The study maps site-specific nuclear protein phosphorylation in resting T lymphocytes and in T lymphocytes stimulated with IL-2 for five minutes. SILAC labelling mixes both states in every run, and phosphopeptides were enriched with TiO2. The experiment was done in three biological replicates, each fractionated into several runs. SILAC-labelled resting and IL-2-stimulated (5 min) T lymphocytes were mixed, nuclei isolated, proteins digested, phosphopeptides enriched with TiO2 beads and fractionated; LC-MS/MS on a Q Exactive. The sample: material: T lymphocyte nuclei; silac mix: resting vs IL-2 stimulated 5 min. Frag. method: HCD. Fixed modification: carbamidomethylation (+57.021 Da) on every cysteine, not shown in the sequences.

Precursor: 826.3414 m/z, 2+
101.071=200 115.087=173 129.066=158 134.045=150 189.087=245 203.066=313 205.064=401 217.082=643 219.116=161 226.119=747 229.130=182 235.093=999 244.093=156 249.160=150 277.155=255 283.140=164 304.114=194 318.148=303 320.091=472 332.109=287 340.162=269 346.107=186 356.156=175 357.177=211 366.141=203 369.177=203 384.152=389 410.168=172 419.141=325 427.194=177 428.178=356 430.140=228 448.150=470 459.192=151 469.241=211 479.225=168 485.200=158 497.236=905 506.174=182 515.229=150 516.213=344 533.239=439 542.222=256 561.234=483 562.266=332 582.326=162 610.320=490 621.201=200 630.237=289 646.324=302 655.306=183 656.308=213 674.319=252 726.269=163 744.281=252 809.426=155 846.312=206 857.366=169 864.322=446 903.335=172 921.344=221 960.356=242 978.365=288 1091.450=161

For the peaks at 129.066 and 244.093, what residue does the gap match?
The peaks are 115.027 apart, matching aspartate (D) with residue mass 115.027.

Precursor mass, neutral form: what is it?
Computed: 1650.668 Da. Method: (m/z − 1.00728) × 2.

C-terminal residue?
Aspartate, i.e. D.

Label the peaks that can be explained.
101.07 -> a2, 129.07 -> b2, 134.05 -> y1, 217.08 -> y2-H2O, 235.09 -> y2, 244.09 -> b3, 283.14 -> int(GPQ), 304.11 -> int(SDT), 318.15 -> int(GM[Oxidation]I), 320.09 -> int(DGM[Oxidation]), 332.11 -> y3-H2O, 340.16 -> int(GGPQ), 384.15 -> b5-CH4SO, 419.14 -> y4-H2O, 428.18 -> int(PQSD), 430.14 -> b5-H2O, 448.15 -> b5, 497.24 -> b6-CH4SO, 533.24 -> a6, 561.23 -> b6, 610.32 -> b7-CH4SO, 621.20 -> y6-H2O, 630.24 -> int(PQSDSD), 646.32 -> a7, 656.31 -> b7-H2O, 674.32 -> b7, 846.31 -> y8-H2O, 864.32 -> y8, 903.34 -> y9-H2O, 921.34 -> y9, 960.36 -> y10-H2O, 978.37 -> y10, 1091.45 -> y11

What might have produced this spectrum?
GADGM[Oxidation]ILGGPQSDSDTD - confident, 99%

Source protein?
ATPase family gene 2 protein homolog A (AFG2A, Q8NB90), residues 197 to 213.